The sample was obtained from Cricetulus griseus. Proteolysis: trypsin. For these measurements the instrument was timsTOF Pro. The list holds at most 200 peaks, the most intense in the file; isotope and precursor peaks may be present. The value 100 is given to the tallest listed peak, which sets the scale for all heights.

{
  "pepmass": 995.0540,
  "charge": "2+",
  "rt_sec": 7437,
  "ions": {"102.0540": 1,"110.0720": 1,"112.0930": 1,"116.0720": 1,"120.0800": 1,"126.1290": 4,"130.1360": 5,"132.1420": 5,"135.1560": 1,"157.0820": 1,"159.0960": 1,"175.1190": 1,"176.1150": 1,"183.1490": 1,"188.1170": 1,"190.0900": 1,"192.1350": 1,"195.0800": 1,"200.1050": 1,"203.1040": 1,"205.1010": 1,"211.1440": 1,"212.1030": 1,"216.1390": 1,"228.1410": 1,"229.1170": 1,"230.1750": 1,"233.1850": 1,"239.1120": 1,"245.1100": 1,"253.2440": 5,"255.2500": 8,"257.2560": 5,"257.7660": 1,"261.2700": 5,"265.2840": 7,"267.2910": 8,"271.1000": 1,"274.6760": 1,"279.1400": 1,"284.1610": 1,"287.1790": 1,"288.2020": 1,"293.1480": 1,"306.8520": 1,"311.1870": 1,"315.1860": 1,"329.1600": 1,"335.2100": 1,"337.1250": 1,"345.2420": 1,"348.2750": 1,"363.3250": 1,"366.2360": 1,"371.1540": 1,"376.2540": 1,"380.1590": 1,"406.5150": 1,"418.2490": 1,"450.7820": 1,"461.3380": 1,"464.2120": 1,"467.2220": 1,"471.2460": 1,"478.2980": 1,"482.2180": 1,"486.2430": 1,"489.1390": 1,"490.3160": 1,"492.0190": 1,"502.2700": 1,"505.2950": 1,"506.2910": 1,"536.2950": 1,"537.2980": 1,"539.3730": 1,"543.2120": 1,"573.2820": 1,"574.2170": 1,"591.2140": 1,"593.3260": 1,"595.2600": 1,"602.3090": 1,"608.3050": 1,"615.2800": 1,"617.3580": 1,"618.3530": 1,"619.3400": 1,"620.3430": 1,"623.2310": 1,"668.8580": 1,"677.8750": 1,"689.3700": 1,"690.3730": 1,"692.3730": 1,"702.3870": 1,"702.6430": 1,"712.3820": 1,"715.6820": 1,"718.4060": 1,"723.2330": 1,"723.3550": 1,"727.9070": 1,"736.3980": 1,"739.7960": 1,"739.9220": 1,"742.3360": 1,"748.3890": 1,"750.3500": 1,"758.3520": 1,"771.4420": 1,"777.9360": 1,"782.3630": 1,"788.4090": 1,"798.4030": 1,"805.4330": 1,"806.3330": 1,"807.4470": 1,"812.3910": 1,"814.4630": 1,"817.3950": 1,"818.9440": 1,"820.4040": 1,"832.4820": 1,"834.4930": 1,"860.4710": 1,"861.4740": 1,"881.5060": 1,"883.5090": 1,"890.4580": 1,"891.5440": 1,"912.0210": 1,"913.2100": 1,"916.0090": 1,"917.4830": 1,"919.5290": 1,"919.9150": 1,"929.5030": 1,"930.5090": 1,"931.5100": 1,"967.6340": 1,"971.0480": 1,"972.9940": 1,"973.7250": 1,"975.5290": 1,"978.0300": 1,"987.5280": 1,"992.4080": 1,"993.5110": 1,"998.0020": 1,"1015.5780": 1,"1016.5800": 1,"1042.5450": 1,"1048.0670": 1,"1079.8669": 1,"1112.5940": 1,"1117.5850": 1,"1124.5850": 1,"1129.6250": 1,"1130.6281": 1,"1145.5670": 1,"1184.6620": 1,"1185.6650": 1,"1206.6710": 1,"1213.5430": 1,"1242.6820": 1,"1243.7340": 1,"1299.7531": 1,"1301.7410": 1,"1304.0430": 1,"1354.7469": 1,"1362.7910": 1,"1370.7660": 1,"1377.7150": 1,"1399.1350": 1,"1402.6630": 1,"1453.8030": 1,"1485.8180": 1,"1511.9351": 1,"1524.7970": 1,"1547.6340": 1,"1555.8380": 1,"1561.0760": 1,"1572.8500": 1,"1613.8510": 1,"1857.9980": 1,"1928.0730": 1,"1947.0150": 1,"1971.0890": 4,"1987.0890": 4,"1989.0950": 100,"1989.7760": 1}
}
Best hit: (+304.21)-AENAGLNPISTVTELR
Confidence: about even, 60%
Could also be: -
Labelled peaks:
102.0540: E immonium
126.1290: reporter
130.1360: reporter
132.1420: reporter
135.1560: reporter
175.1190: y1
288.2020: y2
376.2540: b1
505.2950: b2
602.3090: b3-NH3
617.3580: y5
619.3400: b3
620.3430: b3 13C
718.4060: y6
788.4090: y7-NH3
805.4330: y7
832.4820: a6
860.4710: b6
861.4740: b6 13C
1015.5780: y9
1016.5800: y9 13C
1112.5940: y10-NH3
1129.6250: y10
1130.6281: y10 13C
1184.6620: b9
1185.6650: b9 13C
1242.6820: y11
1354.7469: b11-H2O
1370.7660: y13
1453.8030: b12-H2O
1555.8380: b13-NH3
1572.8500: b13
1613.8510: y15
1989.0950: parent